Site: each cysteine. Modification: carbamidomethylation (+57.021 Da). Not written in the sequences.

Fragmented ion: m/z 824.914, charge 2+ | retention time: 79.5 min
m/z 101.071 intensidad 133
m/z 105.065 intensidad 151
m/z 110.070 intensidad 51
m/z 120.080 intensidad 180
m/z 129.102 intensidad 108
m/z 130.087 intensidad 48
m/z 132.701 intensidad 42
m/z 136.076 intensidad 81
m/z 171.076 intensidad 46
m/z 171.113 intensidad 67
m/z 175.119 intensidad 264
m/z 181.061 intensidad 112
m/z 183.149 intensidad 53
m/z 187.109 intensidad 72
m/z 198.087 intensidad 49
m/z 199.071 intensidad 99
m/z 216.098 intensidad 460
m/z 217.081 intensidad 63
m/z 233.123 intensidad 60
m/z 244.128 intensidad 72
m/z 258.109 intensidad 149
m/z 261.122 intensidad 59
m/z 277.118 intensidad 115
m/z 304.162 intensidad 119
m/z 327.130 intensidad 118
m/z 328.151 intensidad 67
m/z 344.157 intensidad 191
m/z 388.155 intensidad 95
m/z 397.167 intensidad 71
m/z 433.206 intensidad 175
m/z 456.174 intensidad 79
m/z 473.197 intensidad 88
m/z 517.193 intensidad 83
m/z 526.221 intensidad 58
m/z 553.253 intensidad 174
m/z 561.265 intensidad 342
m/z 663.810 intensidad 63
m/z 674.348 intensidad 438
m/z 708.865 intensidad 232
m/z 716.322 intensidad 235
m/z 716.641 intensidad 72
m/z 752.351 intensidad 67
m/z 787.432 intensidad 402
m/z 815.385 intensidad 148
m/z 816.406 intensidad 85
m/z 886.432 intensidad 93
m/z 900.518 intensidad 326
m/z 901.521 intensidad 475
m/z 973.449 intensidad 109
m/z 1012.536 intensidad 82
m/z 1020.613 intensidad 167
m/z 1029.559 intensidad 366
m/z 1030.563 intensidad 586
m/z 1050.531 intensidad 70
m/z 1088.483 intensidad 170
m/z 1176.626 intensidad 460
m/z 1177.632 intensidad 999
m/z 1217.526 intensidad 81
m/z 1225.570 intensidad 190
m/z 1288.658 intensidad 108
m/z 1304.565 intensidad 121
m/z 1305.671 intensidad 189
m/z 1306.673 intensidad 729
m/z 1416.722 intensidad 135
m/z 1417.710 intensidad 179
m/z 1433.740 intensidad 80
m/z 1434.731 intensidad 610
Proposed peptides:
* SQQEFELLLQEER (firm, 99%)
PTMs: none | Theoretical neutral mass: 1647.8104 Da | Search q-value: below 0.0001 | Observed mass: 1647.813 Da | Order not shown by the fragments: S1-Q2
Interpreted peaks:
Q immonium 101.071
F immonium 120.080
y1 175.119
b2-H2O 198.087
b2-NH3 199.071
b2 216.098
internal QE 258.109
internal EF 277.118
y2 304.162
b3-NH3 327.130
b3 344.157
y3 433.206
b4-NH3 456.174
b4 473.197
y4 561.265
y5 674.348
y6 787.432
precursor-NH3^2 816.406
y7 900.518
y8-NH3 1012.536
y8 1029.559
y9 1176.626
y10-NH3 1288.658
y10 1305.671
y11 1433.740

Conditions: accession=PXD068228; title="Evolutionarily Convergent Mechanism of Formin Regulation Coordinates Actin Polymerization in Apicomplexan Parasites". organism=Toxoplasma gondii ME49. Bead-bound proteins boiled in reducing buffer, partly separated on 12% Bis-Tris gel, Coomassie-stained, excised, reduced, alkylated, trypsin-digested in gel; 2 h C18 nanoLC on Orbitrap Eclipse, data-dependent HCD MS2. Conditions of this sample: strain: ME49; extract: in-gel tryptic digest. Proteins were proteolysed with trypsin. Mass spectrometer used: Orbitrap Eclipse.